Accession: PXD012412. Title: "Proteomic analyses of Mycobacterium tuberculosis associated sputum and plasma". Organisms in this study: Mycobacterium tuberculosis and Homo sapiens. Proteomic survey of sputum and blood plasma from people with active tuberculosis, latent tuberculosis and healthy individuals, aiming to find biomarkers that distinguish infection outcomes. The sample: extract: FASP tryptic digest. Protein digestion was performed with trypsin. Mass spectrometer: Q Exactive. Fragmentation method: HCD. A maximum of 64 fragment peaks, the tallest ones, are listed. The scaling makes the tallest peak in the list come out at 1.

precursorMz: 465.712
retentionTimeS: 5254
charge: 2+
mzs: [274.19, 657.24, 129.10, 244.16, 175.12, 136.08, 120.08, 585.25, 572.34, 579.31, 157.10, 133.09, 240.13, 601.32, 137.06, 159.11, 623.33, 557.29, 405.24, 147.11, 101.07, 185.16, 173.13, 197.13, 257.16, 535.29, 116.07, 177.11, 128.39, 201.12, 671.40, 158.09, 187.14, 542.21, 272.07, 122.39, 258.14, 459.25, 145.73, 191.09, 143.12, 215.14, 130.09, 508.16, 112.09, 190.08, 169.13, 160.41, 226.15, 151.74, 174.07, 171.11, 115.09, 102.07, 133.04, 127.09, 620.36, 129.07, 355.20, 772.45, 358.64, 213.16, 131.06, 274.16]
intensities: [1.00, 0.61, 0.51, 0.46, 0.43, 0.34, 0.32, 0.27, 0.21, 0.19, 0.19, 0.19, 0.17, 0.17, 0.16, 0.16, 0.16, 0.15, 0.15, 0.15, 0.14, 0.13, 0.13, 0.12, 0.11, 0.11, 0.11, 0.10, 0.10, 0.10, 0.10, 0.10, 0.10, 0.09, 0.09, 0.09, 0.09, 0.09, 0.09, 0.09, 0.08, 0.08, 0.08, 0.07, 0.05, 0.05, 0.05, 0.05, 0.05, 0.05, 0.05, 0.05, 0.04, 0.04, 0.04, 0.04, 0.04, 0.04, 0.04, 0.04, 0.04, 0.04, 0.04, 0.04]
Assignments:
  274.19 y2
  657.24 b5
  175.12 y1
  101.07 Q immonium
  257.16 y2-NH3
  158.09 y1-NH3
  542.21 b4
  272.07 b2-NH3
  112.09 R-NH3 immonium
  133.04 a1
First choice: C[Carbamidomethyl]QN[Ammonia-loss]RDVR
How sure: less likely
Competing matches: C[Carbamidomethyl]Q[Ammonia-loss]NRDVR - less likely
Localization is not certain.